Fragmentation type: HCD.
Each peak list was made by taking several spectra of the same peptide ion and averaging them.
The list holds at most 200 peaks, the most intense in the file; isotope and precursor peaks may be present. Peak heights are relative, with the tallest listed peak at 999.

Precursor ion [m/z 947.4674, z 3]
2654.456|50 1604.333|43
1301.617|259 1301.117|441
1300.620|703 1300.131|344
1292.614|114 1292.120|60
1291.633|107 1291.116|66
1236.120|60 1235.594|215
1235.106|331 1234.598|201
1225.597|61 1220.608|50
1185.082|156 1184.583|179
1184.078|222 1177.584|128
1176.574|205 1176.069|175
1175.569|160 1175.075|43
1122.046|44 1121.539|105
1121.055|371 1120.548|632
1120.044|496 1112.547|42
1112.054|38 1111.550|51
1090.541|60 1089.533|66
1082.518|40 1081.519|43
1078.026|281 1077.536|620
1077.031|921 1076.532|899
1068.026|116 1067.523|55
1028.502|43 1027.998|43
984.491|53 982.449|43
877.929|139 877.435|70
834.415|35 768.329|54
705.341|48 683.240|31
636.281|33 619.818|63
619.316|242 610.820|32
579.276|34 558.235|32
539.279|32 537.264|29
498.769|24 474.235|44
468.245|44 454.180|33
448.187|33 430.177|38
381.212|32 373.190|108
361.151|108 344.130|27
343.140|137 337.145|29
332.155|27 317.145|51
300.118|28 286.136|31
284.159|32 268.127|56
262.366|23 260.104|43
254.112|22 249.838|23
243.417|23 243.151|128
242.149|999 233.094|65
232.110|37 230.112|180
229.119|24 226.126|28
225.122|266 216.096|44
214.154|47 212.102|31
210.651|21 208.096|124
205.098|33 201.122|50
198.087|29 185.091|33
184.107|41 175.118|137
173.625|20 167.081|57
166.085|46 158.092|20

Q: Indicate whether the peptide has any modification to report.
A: Yes. Modification entry: carbamidomethylation on C22.

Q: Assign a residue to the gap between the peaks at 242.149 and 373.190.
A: For a gap of 131.041, the match is methionine (M), with residue mass 131.040.

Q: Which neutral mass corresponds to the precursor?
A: First m/z − 1.00728, then × 3: 2839.380 Da.

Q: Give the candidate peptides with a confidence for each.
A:
- IQMTQSPSTLSASVGDRVTITC[Carbamidomethyl]SASSR - 0.99

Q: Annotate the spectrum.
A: b2 at 242.149, y21²⁺ 13C at 1077.031, y21²⁺ at 1076.532, y25²⁺ 13C at 1300.620, y22²⁺ 13C at 1120.548, y21²⁺ 13C2 at 1077.536, y22²⁺ at 1120.044, y25²⁺ 13C2 at 1301.117, y22²⁺ 13C2 at 1121.055, y25²⁺ at 1300.131, y24²⁺ 13C at 1235.106, y21²⁺ 13C3 at 1078.026, b2-NH3 at 225.122, y25²⁺ 13C3 at 1301.617, y11²⁺ at 619.316, y23²⁺ at 1184.078, y24²⁺ 13C2 at 1235.594, y23-NH3²⁺ 13C2 at 1176.574, y24²⁺ at 1234.598, internal TQ at 230.112, y23²⁺ 13C at 1184.583, y23-NH3²⁺ 13C at 1176.069, y23-NH3²⁺ at 1175.569, y23²⁺ 13C2 at 1185.082, internal QMT-H2O at 343.140, y1 at 175.118, b2 13C at 243.151, y21-NH3²⁺ at 1068.026, y25-H2O²⁺ 13C3 at 1292.614, internal QMT at 361.151, b3 at 373.190, y25-H2O²⁺ 13C at 1291.633, y22²⁺ 13C3 at 1121.539, y25-H2O²⁺ at 1291.116, internal MT at 233.094, y11²⁺ 13C at 619.818, y24-H2O²⁺ at 1225.597, y25-H2O²⁺ 13C2 at 1292.120, internal SP-H2O at 167.081, internal PST-H2O at 268.127, y21-H2O²⁺ at 1067.523, y7 at 768.329, y19²⁺ at 984.491, internal TQS at 317.145, internal LS at 201.122, y11-NH3 at 1220.608, y13²⁺ at 705.341, a2 at 214.154, internal QS at 216.096, b4 at 474.235, y20²⁺ at 1027.998, y23-H2O²⁺ at 1175.075, y9 at 982.449, y10 at 1081.519, internal QM at 260.104, y20²⁺ 13C at 1028.502, y10 13C at 1082.518, internal QM-CO at 232.110, internal SP at 185.091, internal MT-CO at 205.098, internal MTQS at 448.187, internal TQ-H2O at 212.102, internal PST at 286.136, internal QS-H2O at 198.087, b2-NH3 13C at 226.126, y3-NH3 at 332.155, y1-NH3 at 158.092

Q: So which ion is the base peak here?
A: The peak at m/z 242.149 belongs to b2, i.e. the first 2 residues (IQ), charge 1+.